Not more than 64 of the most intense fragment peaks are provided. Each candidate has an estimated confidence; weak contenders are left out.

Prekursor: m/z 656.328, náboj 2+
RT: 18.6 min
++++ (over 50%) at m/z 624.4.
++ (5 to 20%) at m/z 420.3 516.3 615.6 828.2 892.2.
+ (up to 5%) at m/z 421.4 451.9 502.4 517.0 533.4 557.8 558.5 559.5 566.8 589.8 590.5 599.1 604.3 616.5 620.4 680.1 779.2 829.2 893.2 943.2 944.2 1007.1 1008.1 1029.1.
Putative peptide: [iTRAQ8plex]-DLVRNEM[Oxidation]D
Posterior probability: 90%
Modifications: an iTRAQ 8-plex tag on the N-terminus and oxidation on M7; Calculated mass: 1310.6443 Da; Intensity explained: 15%
Interpreted peaks: 420.3: b1, 421.4: b1 iso1, 533.4: b2, 615.6: b3-NH3, 616.5: b3-NH3 iso1

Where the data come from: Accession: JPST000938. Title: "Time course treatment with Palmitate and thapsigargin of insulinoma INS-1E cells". The analysed material came from Rattus rattus. The sample: material: INS-1E insulinoma cells; strain: INS-1E. Digestion: trypsin. The instrument was LTQ Orbitrap Velos, and the fragmentation method was CID. Fragments were measured at unit resolution, so match them within 0.5 m/z.